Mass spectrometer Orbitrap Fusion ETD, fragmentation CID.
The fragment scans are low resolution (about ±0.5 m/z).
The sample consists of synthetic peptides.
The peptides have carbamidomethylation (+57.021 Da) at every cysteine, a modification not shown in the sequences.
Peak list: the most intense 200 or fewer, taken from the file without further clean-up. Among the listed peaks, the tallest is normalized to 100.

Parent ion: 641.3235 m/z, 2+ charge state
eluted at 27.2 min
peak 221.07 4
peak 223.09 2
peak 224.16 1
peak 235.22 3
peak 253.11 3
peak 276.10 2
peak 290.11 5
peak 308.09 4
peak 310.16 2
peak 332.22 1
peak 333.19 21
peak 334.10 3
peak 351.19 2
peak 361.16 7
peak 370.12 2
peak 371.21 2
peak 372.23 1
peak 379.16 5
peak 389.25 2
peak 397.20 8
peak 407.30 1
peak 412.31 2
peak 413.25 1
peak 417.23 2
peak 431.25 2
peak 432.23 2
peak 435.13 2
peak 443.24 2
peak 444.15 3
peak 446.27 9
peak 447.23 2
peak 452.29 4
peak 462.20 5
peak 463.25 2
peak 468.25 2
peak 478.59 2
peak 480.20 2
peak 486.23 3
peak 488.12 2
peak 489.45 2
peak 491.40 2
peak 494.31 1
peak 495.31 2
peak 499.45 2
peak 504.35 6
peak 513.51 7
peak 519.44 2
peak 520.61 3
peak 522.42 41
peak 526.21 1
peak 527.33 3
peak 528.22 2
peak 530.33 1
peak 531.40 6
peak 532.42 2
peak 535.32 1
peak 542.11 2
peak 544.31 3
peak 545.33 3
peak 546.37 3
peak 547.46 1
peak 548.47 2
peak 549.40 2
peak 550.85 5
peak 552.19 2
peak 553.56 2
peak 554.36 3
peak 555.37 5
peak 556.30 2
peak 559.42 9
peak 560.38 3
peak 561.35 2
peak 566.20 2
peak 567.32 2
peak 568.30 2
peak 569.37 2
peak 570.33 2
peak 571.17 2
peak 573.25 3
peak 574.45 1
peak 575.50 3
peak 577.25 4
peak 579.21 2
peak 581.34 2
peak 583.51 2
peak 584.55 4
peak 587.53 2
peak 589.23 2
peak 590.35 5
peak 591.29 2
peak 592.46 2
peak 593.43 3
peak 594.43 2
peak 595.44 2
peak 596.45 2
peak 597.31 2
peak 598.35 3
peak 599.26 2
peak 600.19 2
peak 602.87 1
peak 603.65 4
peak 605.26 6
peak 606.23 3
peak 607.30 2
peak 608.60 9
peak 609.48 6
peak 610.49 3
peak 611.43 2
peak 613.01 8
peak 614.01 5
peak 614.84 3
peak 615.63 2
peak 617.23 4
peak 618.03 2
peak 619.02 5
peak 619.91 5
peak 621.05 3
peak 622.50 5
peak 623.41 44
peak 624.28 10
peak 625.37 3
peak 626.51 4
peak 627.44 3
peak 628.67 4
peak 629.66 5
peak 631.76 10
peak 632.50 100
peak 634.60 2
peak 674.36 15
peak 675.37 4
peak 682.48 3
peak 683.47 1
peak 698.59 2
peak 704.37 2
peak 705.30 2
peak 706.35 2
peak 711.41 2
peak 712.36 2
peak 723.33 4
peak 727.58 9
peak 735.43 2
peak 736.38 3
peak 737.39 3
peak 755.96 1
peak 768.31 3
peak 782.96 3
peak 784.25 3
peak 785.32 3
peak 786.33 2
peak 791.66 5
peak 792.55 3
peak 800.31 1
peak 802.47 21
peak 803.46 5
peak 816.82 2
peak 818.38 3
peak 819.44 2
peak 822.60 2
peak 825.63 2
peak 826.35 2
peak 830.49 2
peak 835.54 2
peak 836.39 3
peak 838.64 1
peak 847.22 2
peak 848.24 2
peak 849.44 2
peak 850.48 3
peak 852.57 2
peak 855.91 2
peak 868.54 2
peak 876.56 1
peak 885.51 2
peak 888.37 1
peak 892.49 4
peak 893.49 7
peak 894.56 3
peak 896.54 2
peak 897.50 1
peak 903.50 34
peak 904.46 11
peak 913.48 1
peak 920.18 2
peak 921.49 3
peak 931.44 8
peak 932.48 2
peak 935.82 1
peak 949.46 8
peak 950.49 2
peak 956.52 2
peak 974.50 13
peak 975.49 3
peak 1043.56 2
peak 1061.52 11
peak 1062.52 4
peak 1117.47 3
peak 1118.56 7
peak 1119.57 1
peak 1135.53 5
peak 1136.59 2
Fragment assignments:
  333.19 y3 +GEK
  446.27 y4 +I
  559.42 y5 +L
  674.36 y6 +D
  802.47 y7 +Q
  903.50 y8 +T
  974.50 y9 +A
  1061.52 y10 +S
  221.07 b2 +YG
  308.09 b3 +S
  379.16 b4 +A
  480.20 b5 +T
  723.33 b7 +QD
  836.39 b8 +L
  949.46 b9 +I
  1135.53 b11 +GE
  522.42 y10-H2O++
  290.11 b3-H2O
  361.16 b4-H2O
  462.20 b5-H2O
  705.30 b7-H2O
  818.38 b8-H2O
  931.44 b9-H2O
  1117.47 b11-H2O
  632.50 p-H2O++
  447.23 y4 isotope
  463.25 b5-H2O isotope
  560.38 y5 isotope
  675.37 y6 isotope
  803.46 y7 isotope
  819.44 b8-H2O isotope
  904.46 y8 isotope
  950.49 b9 isotope
  975.49 y9 isotope
  1062.52 y10 isotope
  1136.59 b11 isotope
Putative peptide: YGSATQDLIGEK
How sure: 90%
Close rivals: none close
Mods: none | Molecular formula: C55H88N14O21 | Matched intensity: 43% | Neutral mass: 1280.632 Da | Cleavage: one end was not made by the enzyme